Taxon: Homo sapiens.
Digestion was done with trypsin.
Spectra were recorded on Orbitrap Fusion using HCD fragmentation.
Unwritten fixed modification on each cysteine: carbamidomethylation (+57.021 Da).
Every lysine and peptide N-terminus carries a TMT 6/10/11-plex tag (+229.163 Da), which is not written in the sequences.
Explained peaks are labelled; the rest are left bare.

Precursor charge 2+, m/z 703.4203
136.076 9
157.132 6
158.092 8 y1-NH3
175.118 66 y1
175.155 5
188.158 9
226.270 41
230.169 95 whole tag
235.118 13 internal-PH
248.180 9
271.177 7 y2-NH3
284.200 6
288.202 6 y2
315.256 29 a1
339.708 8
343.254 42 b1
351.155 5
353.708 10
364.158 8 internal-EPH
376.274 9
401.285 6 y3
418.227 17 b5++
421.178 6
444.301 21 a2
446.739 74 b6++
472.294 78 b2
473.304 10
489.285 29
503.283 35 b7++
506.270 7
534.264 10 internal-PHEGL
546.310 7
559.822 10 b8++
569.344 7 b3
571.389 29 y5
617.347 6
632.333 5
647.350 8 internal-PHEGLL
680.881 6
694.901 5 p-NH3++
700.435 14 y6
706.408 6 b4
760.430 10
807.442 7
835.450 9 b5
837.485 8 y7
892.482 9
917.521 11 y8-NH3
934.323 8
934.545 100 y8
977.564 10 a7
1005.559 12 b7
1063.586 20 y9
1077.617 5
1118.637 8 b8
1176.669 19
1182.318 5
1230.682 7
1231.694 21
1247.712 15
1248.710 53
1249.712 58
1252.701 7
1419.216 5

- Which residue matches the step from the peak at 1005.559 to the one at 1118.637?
  Gap 113.078: leucine or isoleucine (L/I), residue mass 113.084.

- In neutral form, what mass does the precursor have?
  Result 1404.826 Da; calc: (m/z − 1.00728) × 2.

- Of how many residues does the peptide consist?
  10 residues.

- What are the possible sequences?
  {"LEPHEGLLLR": 0.99}